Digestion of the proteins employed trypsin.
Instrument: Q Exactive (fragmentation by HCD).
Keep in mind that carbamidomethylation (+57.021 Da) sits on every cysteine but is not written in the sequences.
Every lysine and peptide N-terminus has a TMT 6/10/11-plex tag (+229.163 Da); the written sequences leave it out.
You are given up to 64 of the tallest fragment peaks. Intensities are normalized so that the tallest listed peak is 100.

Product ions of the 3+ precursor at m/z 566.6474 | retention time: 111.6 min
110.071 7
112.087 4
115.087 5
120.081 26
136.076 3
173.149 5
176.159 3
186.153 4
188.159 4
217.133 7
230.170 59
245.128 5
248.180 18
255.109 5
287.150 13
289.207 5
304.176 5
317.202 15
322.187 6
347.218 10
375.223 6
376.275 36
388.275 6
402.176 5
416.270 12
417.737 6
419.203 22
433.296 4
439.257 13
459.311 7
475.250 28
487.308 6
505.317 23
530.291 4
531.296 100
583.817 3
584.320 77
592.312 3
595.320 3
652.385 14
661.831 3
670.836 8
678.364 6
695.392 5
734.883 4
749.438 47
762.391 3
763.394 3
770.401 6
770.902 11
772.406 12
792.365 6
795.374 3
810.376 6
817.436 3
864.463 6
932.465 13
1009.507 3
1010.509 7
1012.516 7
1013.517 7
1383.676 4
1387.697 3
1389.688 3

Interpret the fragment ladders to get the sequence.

Precursor m/z 566.6474 at 3+ works out to 1696.920 Da neutral mass.

y-ion ladder, read starting at the C-terminus, from H2O plus a proton (19.018):
y1 376.275: +357.257 = K(+229.16)
y2 505.317: +129.042 = E
y3 652.385: +147.068 = F
y4 749.438: +97.053 = P
y5 864.463: +115.025 = D
Beyond the last y ion, up to the whole peptide (MH+): 833.46 = a stretch that the mass alone does not identify

b fragments, read from the N-terminus, starting with one proton (1.007):
b1 317.202: +316.195 = S with the terminal +229.16
b2 416.270: +99.068 = V
b3 531.296: +115.026 = D
b4 678.364: +147.068 = F

Across the two ladders, b 678.364 to the complement of y 864.463: 156.11 = R

We match the spectrum to SVDFRDPFEK, calculated mass 1696.919 Da.

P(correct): 99%
Fragment ions:
376.28 y1+
505.32 y2+
652.39 y3+
749.44 y4+
375.22 y4++
864.46 y5+
584.32 y7++
317.20 b1+
416.27 b2+
531.30 b3+
678.36 b4+
417.74 b5++
475.25 b6++
661.83 b9++
487.31 y2-H2O+
817.44 b5-NH3+
932.47 b6-NH3+
289.21 a1+
388.28 a2+
217.13 int(PF-CO)
245.13 int(PF)
304.18 int(FR)
419.20 int(DFR)
112.09 imm. R-NH3
120.08 imm. F
230.17 whole tag